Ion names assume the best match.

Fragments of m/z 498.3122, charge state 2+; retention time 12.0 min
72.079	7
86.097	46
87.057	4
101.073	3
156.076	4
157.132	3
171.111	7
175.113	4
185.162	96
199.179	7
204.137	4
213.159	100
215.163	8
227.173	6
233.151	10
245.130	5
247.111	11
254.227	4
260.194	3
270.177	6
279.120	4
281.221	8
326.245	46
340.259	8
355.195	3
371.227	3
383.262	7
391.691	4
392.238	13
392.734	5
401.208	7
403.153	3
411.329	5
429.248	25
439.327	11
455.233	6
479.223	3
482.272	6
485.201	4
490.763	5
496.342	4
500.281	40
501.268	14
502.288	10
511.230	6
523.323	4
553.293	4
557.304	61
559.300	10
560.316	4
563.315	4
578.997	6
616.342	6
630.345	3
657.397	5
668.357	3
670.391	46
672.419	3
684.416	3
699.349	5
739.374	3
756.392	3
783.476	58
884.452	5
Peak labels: 72.079 Imm-V, 86.097 Imm-L/I, 171.111 int(LG), 185.162 a2, 199.179 int(IL-CO), 204.137 y2, 213.159 b2, 227.173 int(IL), 326.245 b3, 340.259 int(ILL), 392.238 y9(2+), 411.329 a4, 429.248 y5, 439.327 b4, 496.342 b5, 500.281 y6, 557.304 y7, 670.391 y8, 783.476 y9
Proposed peptide: VILLGAPGAGK, 99%
Elemental formula: C46H82N12O12; Bonds covered: 6 of 10; Species: Pseudomonas putida; Measured neutral mass: 994.610 Da; Residues whose order the peaks leave open: V1-I2, P7-A9, G10-K11

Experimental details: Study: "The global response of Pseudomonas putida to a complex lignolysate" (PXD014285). organism=Pseudomonas putida KT2440. Sample conditions: strain: KT2440; material: cell pellet; time: 10 hours. The digestion used trypsin. Mass spectrometer: 6550 iFunnel Q-TOF LC/MS.